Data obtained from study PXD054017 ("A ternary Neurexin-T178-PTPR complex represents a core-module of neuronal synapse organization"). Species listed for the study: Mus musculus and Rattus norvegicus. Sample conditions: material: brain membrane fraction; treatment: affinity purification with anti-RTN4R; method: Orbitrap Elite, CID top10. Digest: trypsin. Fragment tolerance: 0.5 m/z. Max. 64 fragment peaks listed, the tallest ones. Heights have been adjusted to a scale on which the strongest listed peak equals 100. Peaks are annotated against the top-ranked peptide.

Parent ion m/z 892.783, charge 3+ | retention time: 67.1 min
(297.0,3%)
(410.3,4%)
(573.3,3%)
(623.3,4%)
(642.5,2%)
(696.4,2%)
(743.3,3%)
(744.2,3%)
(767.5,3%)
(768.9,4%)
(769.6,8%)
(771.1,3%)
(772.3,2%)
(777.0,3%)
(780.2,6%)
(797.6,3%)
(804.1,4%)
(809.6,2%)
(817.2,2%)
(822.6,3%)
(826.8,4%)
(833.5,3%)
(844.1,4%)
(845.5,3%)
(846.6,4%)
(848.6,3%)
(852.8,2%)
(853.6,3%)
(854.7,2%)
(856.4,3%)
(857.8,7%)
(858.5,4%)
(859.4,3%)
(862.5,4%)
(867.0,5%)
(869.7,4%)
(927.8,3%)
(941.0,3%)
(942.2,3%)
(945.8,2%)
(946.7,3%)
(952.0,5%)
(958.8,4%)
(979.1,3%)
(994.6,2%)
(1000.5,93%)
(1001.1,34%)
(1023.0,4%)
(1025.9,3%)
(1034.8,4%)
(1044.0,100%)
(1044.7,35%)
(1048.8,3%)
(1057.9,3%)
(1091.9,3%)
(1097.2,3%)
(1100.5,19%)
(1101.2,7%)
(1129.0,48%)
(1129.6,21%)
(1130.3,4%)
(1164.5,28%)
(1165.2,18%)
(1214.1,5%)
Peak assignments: {"768.9": "y13++", "1000.5": "y17++", "1044.0": "y18++ +S", "1129.0": "y20++ +GL", "1164.5": "y21++ +A", "1100.5": "y19++ or b20-H2O++"}
Sequence: YSVAGLSPYSDYEFRVVAVNNIGR, near certain, 99%
Modifications: none
Chemical formula: C121H182N32O37
Explained intensity: 50%
Order not shown by the fragments: Y1-V3, G5-L6, P8-D11, Y12-R24